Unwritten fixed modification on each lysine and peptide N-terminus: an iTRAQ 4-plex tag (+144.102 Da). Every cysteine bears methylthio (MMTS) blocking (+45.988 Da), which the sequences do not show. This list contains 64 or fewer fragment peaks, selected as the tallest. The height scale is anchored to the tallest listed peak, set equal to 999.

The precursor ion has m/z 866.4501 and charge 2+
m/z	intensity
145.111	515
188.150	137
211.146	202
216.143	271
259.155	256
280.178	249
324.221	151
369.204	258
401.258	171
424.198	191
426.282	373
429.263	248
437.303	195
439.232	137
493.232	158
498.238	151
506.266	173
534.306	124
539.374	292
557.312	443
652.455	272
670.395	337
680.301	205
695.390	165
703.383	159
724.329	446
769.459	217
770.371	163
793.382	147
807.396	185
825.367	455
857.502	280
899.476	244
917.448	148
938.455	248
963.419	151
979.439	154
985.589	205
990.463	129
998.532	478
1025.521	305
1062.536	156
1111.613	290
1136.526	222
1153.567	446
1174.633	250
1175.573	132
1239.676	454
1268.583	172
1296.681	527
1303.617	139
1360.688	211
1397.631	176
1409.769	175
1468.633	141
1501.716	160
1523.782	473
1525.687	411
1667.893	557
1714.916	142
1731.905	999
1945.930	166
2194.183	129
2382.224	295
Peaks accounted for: 1062.54: y(9), 1360.69: y(12), 259.16: b(1), 429.26: b(3), 557.31: b(4), 670.40: b(5), 769.46: b(6), 998.53: y(9)-CH4SO, 1111.61: y(10)-CH4SO, 1239.68: y(11)-CH4SO, 1409.77: y(13)-CH4SO, 1296.68: b(11)-NH3, 401.26: a(3), 145.11: intact tag
Suggested sequence: NIGQLVESLQSM(+15.99)PR
Confidence in the match: probable
Modified residues: oxidation on M12
Molecular formula: C70[13C]3H126N21[15N]O24S
Precursor mass error: -14.5 ppm
Share of listed intensity explained: 27%
Bond coverage: 6 of 13
From protein: Cytochrome-c3 hydrogenase (DN052_04135, A0A2W1K5N5)
Organism: Acidithiobacillus ferrooxidans
Precursor neutral mass: 1730.886 Da

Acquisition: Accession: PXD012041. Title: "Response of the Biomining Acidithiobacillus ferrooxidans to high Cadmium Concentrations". Species: Acidithiobacillus ferrooxidans ATCC 53993. Conditions of this sample: strain: ATCC 53993; material: cells; itraq mix: control (114), adapted to 100 mM CdSO4 (115), 60 min shock in 75 mM CdSO4 (116). Proteolysis: trypsin. Data acquired on TripleTOF 5600.